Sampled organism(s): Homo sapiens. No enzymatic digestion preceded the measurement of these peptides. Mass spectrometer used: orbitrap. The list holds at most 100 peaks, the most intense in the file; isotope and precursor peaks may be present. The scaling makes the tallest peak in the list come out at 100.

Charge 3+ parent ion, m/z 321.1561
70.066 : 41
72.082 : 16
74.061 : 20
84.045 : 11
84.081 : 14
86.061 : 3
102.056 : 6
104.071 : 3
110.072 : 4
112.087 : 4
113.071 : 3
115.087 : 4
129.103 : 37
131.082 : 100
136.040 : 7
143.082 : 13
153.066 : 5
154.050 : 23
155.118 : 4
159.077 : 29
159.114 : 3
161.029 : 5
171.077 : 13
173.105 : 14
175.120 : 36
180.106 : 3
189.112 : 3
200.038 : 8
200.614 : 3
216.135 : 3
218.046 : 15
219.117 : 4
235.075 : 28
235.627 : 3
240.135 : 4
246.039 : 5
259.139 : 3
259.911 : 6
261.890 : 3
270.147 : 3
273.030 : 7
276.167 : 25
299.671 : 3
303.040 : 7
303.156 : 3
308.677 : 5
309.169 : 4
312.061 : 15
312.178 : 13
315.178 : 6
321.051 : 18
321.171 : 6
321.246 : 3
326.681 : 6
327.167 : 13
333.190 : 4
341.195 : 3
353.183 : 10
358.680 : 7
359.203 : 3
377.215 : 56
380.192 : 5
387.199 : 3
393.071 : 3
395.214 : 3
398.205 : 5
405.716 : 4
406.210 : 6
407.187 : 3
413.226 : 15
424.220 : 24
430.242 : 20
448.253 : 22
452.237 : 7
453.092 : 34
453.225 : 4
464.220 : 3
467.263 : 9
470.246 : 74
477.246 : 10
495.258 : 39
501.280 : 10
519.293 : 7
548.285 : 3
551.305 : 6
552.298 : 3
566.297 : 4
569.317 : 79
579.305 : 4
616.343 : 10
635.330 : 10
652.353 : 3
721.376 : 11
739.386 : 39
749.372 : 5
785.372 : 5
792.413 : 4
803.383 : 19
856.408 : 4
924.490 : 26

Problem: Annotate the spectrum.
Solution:
175.120  y1 +R
312.178  y2 +H
413.226  y3 +T
470.246  y4 +G
235.627  y4++
569.317  y5 +V
358.680  y6++ +M[+15.9949]
803.383  y7 +S
159.077  b2 +SA
395.214  y3-H2O
452.237  y4-H2O
453.225  y4-NH3
551.305  y5-H2O
652.353  y6-CH4SO
326.681  y6-CH4SO++
739.386  y7-CH4SO
785.372  y7-H2O
856.408  y8-H2O
131.082  a2
72.082  V immonium
74.061  T immonium
110.072  H immonium
112.087  R-NH3 immonium

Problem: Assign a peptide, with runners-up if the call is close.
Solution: SASM[+15.9949]VGTHR
Probability: 0.99

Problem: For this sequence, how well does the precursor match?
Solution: +1.8 ppm, based on a calculated m/z of 321.1555.

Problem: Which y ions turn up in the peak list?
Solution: y1, y2, y3, y4, y5, y6 and y7.

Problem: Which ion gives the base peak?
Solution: Ion: a2. m/z: 131.082. Corresponds to the first 2 residues (SA), charge 1+, minus CO.

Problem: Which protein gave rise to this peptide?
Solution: Transcription factor 12 (TCF12, Q99081), residues 462 to 470.